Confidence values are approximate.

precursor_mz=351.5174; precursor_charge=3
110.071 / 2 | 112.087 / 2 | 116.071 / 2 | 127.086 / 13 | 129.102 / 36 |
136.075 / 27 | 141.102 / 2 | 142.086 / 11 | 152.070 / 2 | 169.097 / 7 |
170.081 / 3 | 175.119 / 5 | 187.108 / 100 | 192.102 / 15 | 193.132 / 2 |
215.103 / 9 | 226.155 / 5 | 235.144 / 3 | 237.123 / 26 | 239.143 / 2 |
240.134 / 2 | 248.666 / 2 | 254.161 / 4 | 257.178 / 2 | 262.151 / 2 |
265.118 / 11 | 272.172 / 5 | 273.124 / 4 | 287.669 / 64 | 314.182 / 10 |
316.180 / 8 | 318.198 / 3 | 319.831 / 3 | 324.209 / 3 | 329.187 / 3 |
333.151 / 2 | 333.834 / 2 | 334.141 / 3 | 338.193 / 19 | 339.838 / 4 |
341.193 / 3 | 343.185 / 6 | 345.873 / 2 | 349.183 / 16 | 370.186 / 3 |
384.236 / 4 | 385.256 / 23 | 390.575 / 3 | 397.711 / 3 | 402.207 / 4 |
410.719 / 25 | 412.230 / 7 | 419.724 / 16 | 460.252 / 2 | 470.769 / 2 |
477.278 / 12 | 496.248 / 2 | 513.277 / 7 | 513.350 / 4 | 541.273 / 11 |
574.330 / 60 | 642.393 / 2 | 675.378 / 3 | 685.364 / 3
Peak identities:
187.108	a2
287.669	y5^2
574.330	y5
136.075	imm Y
237.123	int YT-28
410.719	y7-18^2
338.193	y6^2
349.183	y3
419.724	y7^2
477.278	y4
265.118	int YT
215.103	b2
226.155	int PK
175.119	y1
329.187	y6-18^2
675.378	y6
239.143	y4^2
460.252	y4-17
262.151	y2
112.087	imm R-17
Sequence: DVYTPKSSR
Confidence: high
Modified residues: none
Theoretical neutral mass: 1051.5298 Da
Species: Homo sapiens
Neutral mass: 1051.530 Da

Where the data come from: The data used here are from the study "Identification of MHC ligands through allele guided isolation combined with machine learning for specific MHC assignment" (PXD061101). Species: Homo sapiens. Experimental condition: strain: LP-1; material: cell line MHC class I immunopeptides; extract: 50% acetonitrile C18 elution. The peptides under study were measured in the absence of a protease digestion step. Note that the data were acquired on Q Exactive with HCD fragmentation.